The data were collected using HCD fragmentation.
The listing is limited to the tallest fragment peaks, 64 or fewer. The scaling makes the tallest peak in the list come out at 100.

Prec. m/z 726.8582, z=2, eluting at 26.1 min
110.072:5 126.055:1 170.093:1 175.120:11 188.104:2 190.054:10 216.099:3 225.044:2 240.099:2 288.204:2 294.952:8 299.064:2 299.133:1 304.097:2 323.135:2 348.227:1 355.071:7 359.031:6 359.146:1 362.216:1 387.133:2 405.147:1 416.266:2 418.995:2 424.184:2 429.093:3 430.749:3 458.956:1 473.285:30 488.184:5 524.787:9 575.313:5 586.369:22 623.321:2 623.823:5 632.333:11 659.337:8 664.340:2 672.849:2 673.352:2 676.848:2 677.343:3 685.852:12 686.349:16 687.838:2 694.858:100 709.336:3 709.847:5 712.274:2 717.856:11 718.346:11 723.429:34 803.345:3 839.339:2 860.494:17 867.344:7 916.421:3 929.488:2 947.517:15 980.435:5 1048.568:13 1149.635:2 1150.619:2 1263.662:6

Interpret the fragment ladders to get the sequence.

The uncharged mass of the precursor at m/z 726.8582 (2+) is 1451.702 Da.

y series from the C-terminal end, starting value H2O + H+ (19.018):
y1 175.120: +156.102 = R
y2 288.204: +113.084 = L/I
y3 416.266: +128.062 = Q
y4 473.285: +57.019 = G
y5 586.369: +113.084 = L/I
y6 723.429: +137.060 = H
y7 860.494: +137.065 = H
y8 947.517: +87.023 = S
y9 1048.568: +101.051 = T
y11 1263.662: +215.094 = perhaps N + T, or Q + S (order unknown)
Step from the last y ion to MH+: 189.05 = M(+15.99) with the terminal +42.01

b ladder from the N-terminus, baseline proton = 1.007:
b1 190.054: +189.047 = M(+15.99) with the terminal +42.01
b2 304.097: +114.043 = N
b3 405.147: +101.050 = T
b ion 867.344: +462.197 = residues not identified by this step
b ion 980.435: +113.091 = L/I

The match is the peptide (+42.01)-M(+15.99)NTTSHHIGQLR. Its calculated mass is 1451.694 Da. Note that the steps do not separate L from I.

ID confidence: 99%
Fragment matches:
m/z 110.072: immonium H
m/z 175.120: y(1)
m/z 188.104: internal NT-CO
m/z 190.054: b(1)
m/z 216.099: internal NT
m/z 240.099: b(2)-CH4SO
m/z 288.204: y(2)
m/z 304.097: b(2)
m/z 362.216: y(6) 2+
m/z 387.133: b(3)-H2O
m/z 405.147: b(3)
m/z 416.266: y(3)
m/z 430.749: y(7) 2+
m/z 473.285: y(4)
m/z 488.184: b(4)-H2O
m/z 524.787: y(9) 2+
m/z 575.313: y(10) 2+
m/z 586.369: y(5)
m/z 623.321: y(11)-H2O 2+
m/z 623.823: y(11)-NH3 2+
m/z 632.333: y(11) 2+
m/z 694.858: precursor-CH4SO 2+
m/z 712.274: b(6)-H2O
m/z 717.856: precursor-H2O 2+
m/z 718.346: precursor-NH3 2+
m/z 723.429: y(6)
m/z 803.345: b(7)-CH4SO
m/z 860.494: y(7)
m/z 867.344: b(7)
m/z 947.517: y(8)
m/z 980.435: b(8)
m/z 1048.568: y(9)
m/z 1263.662: y(11)